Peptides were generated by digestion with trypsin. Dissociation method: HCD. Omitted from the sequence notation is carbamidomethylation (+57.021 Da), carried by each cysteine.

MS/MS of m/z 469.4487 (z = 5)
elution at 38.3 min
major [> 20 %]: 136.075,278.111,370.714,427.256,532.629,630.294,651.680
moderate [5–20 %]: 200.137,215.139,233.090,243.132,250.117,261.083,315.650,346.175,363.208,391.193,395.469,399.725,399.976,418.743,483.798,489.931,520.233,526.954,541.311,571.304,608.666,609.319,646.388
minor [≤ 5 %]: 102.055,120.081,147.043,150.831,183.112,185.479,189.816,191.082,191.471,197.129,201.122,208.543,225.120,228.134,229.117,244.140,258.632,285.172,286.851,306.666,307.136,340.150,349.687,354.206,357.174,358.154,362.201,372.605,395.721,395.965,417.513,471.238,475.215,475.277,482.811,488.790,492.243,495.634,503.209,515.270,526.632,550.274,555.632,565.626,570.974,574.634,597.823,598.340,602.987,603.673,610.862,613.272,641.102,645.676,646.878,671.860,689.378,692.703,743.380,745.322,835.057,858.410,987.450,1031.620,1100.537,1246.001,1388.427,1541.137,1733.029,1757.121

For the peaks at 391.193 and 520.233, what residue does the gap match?
Delta = 129.040; match: glutamate (E) (residue mass 129.043).

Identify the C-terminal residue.
Lysine, written K.

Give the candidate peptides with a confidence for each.
YNIELDPRFNDILGRHSRK (0.99)

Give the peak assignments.
- y13 3+, 532.629
- y7 2+, 427.256
- immonium Y, 136.075
- b2, 278.111
- int. PRFND, 630.294
- y16 3+, 651.680
- y6 2+, 370.714
- y8 2+, 483.798
- y15 3+, 608.666
- int. NI-CO, 200.137
- b3, 391.193
- int. IE, 243.132
- b4, 520.233
- y7-NH3 2+, 418.743
- y9 2+, 541.311
- a2, 250.117
- y14 3+ isotope, 571.304
- b2-NH3, 261.083
- int. IE-CO, 215.139
- immonium E, 102.055
- int. PRFN, 515.270
- int. LD, 229.117
- int. PRFNDI, 743.380
- b4-NH3, 503.209
- y14 3+, 570.974
- int. NI, 228.134
- int. LD-CO, 201.122
- y17 3+, 689.378
- immonium F, 120.081
- y6-NH3 2+, 362.201
- int. NIE, 357.174
- b8-H2O 2+, 492.243
- y8-NH3 2+, 475.277
- int. IELD, 471.238
- int. IE-H2O, 225.120
- y7 3+, 285.172
- y11 2+, 671.860
- int. SR, 244.140

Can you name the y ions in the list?
y6, y7, y8, y9, y11, y13, y14, y15, y16 and y17.

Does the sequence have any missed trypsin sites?
3, namely after R8, R15 and R18.

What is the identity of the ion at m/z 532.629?
m/z 532.629, ion y13 3+, the last 13 residues (PRFNDILGRHSRK), charge 3+.